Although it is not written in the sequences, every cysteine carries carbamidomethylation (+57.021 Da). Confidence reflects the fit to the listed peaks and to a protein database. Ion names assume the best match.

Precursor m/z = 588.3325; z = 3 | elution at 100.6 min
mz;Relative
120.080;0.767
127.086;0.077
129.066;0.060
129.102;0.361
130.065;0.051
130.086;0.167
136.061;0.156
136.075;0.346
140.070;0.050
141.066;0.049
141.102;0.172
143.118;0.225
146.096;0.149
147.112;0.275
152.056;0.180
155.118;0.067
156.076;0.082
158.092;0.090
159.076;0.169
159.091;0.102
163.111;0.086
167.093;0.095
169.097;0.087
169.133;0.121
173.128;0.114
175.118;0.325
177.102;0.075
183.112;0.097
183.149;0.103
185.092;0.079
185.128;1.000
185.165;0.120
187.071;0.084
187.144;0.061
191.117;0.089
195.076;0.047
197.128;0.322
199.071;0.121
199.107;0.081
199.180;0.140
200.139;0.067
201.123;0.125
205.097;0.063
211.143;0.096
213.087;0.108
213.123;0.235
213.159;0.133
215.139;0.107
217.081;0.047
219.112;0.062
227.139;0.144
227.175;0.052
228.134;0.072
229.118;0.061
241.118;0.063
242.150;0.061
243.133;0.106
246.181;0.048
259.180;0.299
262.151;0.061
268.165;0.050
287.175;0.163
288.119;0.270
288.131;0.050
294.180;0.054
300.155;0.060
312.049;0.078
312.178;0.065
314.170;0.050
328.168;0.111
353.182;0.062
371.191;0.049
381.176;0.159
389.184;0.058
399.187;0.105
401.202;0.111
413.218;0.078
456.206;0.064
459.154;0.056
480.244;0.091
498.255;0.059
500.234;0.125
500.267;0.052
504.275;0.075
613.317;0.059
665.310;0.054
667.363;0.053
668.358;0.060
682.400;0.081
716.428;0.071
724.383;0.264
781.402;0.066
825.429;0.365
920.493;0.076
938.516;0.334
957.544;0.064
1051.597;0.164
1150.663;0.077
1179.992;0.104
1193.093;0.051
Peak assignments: y(1) (175.12); y(7) (667.36); y(8) (724.38); y(9) (825.43); y(9) 2+ (413.22); y(10) (938.52); y(11) (1051.60); y(12) (1150.66); b(2) (213.12); b(3) (314.17); b(4) (371.19); b(5) (500.23); b(6) (613.32); y(1)-NH3 (158.09); y(10)-H2O (920.49); b(4)-H2O (353.18); a(2) (185.13); int(GIG) (228.13); int(TGE) (288.12); int(GEI) (300.16); int(TGEI) (401.20)
Call: (+26)-SVTGEIVLITGAGHGIGR (confidence 85%)
PTMs: an acetaldehyde adduct on the N-terminus; Matched intensity: 30%; Bonds covered: 11 of 17; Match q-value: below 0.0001; Measured neutral mass: 1761.976 Da

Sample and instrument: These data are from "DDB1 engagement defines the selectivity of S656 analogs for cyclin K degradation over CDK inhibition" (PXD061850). Material from Homo sapiens was analysed. The sample: strain: OCI-AML5; material: cells. The peptides come from proteins digested with trypsin. Fragmentation by HCD; spectra measured on Q Exactive HF.